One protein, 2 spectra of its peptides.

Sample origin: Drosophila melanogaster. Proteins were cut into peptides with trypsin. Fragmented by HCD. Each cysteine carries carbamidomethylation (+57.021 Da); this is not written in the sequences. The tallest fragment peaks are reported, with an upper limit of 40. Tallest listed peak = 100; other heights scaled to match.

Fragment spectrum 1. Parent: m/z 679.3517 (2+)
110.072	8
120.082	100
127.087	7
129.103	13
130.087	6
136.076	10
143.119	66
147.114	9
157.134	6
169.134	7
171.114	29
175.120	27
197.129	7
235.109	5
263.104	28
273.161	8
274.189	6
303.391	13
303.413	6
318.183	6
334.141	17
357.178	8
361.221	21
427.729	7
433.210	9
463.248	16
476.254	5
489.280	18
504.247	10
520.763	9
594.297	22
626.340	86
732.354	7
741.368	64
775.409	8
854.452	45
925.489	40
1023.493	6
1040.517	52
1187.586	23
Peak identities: 175.120 -> y1 +R; 274.189 -> y2 +V; 361.221 -> y3 +S; 489.280 -> y4 +Q; 626.340 -> y5 +H; 741.368 -> y6 +D; 854.452 -> y7 +L; 427.729 -> y7++; 925.489 -> y8 +A; 463.248 -> y8++; 1040.517 -> y9 +D; 520.763 -> y9++; 1187.586 -> y10 +F; 594.297 -> y10++; 171.114 -> b2 +GL; 318.183 -> b3 +F; 433.210 -> b4 +D; 504.247 -> b5 +A; 732.354 -> b7 +LD; 1023.493 -> y9-NH3; 143.119 -> a2; 476.254 -> a5; 235.109 -> int FD-CO; 263.104 -> int FD; 334.141 -> int FDA; 110.072 -> imm. H; 120.082 -> imm. F
Potential peptides:
- GLFDALDHQSVR [99%]

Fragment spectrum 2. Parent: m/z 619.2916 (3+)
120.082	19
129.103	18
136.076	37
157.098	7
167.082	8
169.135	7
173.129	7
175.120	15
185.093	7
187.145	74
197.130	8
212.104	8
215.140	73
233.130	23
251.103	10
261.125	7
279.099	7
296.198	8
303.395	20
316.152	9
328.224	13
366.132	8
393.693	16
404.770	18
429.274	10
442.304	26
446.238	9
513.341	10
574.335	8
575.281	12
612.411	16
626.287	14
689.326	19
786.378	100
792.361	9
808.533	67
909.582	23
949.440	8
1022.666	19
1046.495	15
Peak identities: 175.120 -> y1 +R; 446.238 -> y4 +EAA; 575.281 -> y5 +E; 689.326 -> y6 +N; 786.378 -> y7 +P; 393.693 -> y7++; 949.440 -> y8 +Y; 1046.495 -> y9 +P; 316.152 -> b3 +LSD; 626.287 -> b5 +YF; 792.361 -> b7-H2O; 173.129 -> a2; 366.132 -> int SDY; 120.082 -> imm. F; 136.076 -> imm. Y
Potential peptides:
- LSDYFPSPYPNEEAAR [99%]
Likely co-fragmented peptide: TIITPVVAPVVK, 2+, precursor 618.90. Ions: 215.140 -> b2; 328.224 -> b3; 429.274 -> b4; 442.304 -> y4; 513.341 -> y5; 612.411 -> y6; 808.533 -> y8; 909.582 -> y9; 1022.666 -> y10

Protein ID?
Cytochrome c1, heme protein, mitochondrial (Cyt-c1, Q9VRL0).

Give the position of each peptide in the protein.
GLFDALDHQSVR (81-92), LSDYFPSPYPNEEAAR (152-167).

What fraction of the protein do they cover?
Coverage = 28/307 residues = 9%.